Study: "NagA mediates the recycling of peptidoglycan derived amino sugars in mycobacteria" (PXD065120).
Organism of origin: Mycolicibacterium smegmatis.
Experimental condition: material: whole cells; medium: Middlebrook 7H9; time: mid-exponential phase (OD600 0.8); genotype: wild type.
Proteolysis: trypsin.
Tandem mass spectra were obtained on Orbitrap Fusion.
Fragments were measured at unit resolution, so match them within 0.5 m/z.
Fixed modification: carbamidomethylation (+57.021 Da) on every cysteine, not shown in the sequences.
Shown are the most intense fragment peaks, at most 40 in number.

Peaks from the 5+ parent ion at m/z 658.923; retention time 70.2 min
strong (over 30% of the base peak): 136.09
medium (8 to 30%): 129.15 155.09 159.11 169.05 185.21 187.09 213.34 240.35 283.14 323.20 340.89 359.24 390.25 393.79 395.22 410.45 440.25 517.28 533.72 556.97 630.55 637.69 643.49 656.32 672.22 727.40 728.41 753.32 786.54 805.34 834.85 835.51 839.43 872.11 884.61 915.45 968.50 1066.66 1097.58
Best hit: LHEGQTSMTVPGGVEVPVEVDDIDHFGNRR
Estimated probability: 0.60
Precursor neutral mass: 3289.579 Da
Ions assigned: y6 2+ 393.79; b5 2+ 283.14; b7 753.32; b9-NH3 968.50; y6 or y13 2+ 786.54